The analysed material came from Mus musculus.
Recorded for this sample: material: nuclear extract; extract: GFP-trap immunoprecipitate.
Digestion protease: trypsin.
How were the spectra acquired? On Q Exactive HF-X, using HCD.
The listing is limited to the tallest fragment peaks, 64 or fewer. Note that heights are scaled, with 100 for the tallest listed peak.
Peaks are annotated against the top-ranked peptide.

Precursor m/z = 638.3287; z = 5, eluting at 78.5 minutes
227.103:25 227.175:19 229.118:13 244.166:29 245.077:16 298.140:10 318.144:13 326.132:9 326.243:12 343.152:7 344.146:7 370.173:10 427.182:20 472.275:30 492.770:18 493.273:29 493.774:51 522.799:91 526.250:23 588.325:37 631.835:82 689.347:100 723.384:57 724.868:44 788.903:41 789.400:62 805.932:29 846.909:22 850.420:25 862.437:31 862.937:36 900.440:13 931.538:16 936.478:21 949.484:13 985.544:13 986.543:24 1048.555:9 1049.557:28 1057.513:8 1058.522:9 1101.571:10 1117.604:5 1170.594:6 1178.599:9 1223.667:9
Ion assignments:
  227.175 internal-IL
  229.118 internal-LD
  245.077 internal-DE
  326.243 internal-IVI
  343.152 b7^2+
  370.173 b4-H2O
  472.275 y9^2+
  522.799 y10^2+
  588.325 y11^2+
  631.835 y12^2+
  689.347 y13^2+
  724.868 y14^2+
  805.932 b15^2+
  846.909 y16^2+
  1057.513 b10
  1058.522 b10 isotope
  1170.594 b11
Ranked matches: {"SDGKPCPPFKIVILDEADSMTSAAQAALRR": "good, 90%"}
Mods: none
Matched intensity: 45%
Bonds covered: 11 of 29
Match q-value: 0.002
Protein: Replication factor C subunit 4 (Rfc4, Q99J62)
Protein's organism: Mus musculus
Observed mass: 3186.607 Da